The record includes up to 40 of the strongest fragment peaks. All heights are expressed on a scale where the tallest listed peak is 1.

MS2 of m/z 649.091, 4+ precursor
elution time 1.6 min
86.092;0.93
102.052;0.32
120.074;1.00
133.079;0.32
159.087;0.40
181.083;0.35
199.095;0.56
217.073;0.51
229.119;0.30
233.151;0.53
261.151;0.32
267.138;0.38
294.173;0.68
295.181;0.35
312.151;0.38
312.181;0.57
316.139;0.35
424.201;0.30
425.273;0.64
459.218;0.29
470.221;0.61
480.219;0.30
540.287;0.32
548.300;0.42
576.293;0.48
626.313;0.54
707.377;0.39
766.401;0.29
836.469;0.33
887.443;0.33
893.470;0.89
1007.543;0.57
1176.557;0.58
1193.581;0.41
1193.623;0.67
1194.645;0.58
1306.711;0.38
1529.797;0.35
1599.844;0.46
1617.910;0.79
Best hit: LFSEVIESAPTILWNGPLGVH[+57.0215]EK (prob. 15%); or LFSEVIESAPTIIWNGPLGVH[+57.0215]EK (prob. 15%); or something else (prob. 70%)
Labelled peaks (top candidate):
86.092;0.93 = ?
102.052;0.32 = ?
120.074;1.00 = ?
133.079;0.32 = ?
159.087;0.40 = ?
181.083;0.35 = ?
199.095;0.56 = ?
217.073;0.51 = ?
229.119;0.30 = ?
233.151;0.53 = ?
261.151;0.32 = ?
267.138;0.38 = ?
294.173;0.68 = ?
295.181;0.35 = ?
312.151;0.38 = ?
312.181;0.57 = ?
316.139;0.35 = ?
424.201;0.30 = ?
425.273;0.64 = ?
459.218;0.29 = b4-H2O
470.221;0.61 = ?
480.219;0.30 = ?
540.287;0.32 = ?
548.300;0.42 = ?
576.293;0.48 = b5
626.313;0.54 = y5
707.377;0.39 = ?
766.401;0.29 = ?
836.469;0.33 = y7
887.443;0.33 = b8-H2O
893.470;0.89 = y8
1007.543;0.57 = y9
1176.557;0.58 = y10-NH3
1193.581;0.41 = ?
1193.623;0.67 = y10
1194.645;0.58 = ?
1306.711;0.38 = y11
1529.797;0.35 = ?
1599.844;0.46 = y14-H2O
1617.910;0.79 = y14

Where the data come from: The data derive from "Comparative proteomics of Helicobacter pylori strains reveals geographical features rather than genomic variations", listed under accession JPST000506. Experimental condition: organism: Helicobacter pylori. The digest was prepared with trypsin.